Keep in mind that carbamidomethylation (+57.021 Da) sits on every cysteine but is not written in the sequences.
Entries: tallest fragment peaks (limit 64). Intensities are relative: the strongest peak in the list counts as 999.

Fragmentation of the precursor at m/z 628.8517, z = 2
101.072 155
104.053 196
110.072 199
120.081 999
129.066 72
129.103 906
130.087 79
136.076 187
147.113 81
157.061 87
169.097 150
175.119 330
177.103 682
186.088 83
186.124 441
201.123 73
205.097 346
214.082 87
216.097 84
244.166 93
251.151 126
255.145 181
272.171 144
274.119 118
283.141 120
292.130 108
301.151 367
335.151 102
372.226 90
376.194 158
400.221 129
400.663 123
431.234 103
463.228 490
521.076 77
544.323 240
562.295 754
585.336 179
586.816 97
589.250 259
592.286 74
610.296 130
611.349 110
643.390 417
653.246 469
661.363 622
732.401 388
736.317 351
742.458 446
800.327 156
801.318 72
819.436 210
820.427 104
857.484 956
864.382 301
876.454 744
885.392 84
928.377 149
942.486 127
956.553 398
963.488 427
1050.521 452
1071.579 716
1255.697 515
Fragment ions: 175.119: y1, 431.234: y3, 544.323: y4, 643.390: y5, 742.458: y6, 857.484: y7, 956.553: y8, 1071.579: y9, 186.124: b2, 301.151: b3, 400.221: b4, 169.097: b2-NH3, 283.141: b3-H2O, 372.226: a4, 101.072: Q immonium
Possible identities:
1. GKDVDVVLQQR | near certain, 99%
Molecular formula: C53H93N17O18; Monoisotopic mass: 1255.6884 Da; Matched intensity: 29%; Bonds covered: 8 of 10; Protein's organism: Trypanosoma brucei; Precursor neutral mass: 1255.689 Da; Residues the ladder does not order: G1-K2

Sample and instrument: The sample originates from Trypanosoma brucei. Recorded for this sample: material: cells; time: bloodstream form. Peptides were generated by digestion with trypsin. The mass spectrometer was Q Exactive. These are deconvoluted peaks, so an ion of higher charge, the precursor included, can appear at its 1+ m/z.